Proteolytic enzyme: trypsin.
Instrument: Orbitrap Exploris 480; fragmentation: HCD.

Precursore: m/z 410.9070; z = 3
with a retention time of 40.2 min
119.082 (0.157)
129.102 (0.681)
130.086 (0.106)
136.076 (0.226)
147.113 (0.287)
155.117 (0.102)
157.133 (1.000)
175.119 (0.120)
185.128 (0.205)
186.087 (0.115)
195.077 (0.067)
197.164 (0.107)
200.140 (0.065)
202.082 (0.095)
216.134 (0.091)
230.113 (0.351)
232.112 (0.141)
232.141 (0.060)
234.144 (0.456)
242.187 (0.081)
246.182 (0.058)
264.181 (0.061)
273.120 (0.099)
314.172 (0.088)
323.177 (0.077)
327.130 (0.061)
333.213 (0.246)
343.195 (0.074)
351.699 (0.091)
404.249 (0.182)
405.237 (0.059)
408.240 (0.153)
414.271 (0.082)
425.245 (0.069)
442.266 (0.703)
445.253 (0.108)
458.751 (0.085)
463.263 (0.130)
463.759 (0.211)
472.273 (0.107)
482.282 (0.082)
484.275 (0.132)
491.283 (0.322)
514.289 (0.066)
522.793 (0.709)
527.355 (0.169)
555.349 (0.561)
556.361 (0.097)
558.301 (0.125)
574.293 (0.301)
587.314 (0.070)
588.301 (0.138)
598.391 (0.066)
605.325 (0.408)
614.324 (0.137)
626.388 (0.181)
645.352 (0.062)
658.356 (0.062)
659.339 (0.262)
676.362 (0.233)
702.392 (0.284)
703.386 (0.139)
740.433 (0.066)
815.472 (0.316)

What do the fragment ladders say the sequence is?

The precursor at m/z 410.9070, charge 3+, has a neutral mass of 1229.699 Da.

Start at 19.018 (water plus a proton) and follow the y series from the C-terminus:
y1 147.113: +128.095 = K
y2 234.144: +87.031 = S
y3 333.213: +99.069 = V
y4 404.249: +71.036 = A
y5 491.283: +87.034 = S
y6 605.325: +114.042 = N
y7 676.362: +71.037 = A
What is left from the last y ion to MH+: 554.34 = an unread stretch

With a proton (1.007) as the starting point, the b ladder from the N-terminus reads:
b2 242.187: +241.180 = possibly K + L/I
b4 442.266: +200.079 = possibly A + E
b5 555.349: +113.083 = L/I
b6 626.388: +71.039 = A
b7 740.433: +114.045 = N

These singly charged ions give only part of the sequence: (241.180 Da)(200.079 Da)LANSAVSK. L stands for leucine or isoleucine, which have the same mass.

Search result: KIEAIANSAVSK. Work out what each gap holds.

241.180: KI, 241.179 by calculation
200.079: EA, 200.080 by calculation
The peptide's calculated mass is 1229.698 Da.

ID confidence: high
Fragment ions: 129.102 -> y1-H2O+; 130.086 -> y1-NH3+; 147.113 -> y1+; 216.134 -> y2-H2O+; 234.144 -> y2+; 242.187 -> b2+; 273.120 -> internal-ANS; 314.172 -> internal-IEA; 333.213 -> y3+; 404.249 -> y4+; 414.271 -> a4+; 442.266 -> b4+; 491.283 -> y5+; 527.355 -> a5+; 555.349 -> b5+; 587.314 -> y6-H2O+; 588.301 -> y6-NH3+; 598.391 -> a6+; 605.325 -> y6+; 626.388 -> b6+; 658.356 -> y7-H2O+; 659.339 -> y7-NH3+; 676.362 -> y7+; 740.433 -> b7+
Looks chimeric with: AITQLKENVGR/3 at m/z 410.24, with 175.119 -> y1+; 185.128 -> b2+; 232.141 -> y2+; 445.253 -> y4+; 574.293 -> y5+; 702.392 -> y6+; 815.472 -> y7+